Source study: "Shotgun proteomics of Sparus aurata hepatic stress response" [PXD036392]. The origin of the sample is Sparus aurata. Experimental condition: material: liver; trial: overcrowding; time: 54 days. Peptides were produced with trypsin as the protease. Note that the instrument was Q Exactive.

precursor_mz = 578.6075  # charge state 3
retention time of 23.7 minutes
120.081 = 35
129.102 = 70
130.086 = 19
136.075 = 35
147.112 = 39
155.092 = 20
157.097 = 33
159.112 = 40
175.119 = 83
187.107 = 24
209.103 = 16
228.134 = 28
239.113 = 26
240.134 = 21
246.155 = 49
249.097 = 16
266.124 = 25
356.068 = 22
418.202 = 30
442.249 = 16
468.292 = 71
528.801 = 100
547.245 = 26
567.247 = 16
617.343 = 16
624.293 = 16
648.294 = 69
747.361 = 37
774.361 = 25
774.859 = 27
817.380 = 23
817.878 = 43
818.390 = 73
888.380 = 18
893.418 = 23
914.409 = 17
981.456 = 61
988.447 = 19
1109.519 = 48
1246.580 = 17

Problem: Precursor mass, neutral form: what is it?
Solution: 1732.801 Da [(m/z − 1.00728) × 3].

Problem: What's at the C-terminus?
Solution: R, that is, arginine.

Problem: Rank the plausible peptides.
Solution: VSAETHQYAVTEQDR
Estimated probability: 0.99
Competing matches: n/a

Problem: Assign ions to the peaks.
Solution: y1 at 175.119 | y3 at 418.202 | y4 at 547.245 | y5 at 648.294 | y6 at 747.361 | y7 at 818.390 | y8 at 981.456 | y9 at 1109.519 | y10 at 1246.580 | y13^2+ at 774.361 | y14^2+ at 817.878 | b2 at 187.107 | b3-H2O at 240.134 | a2 at 159.112 | internal TH at 239.113 | internal HQ at 266.124 | imm Y at 136.075 | y13^2+ iso1 at 774.859

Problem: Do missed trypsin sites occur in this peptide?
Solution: The peptide contains none.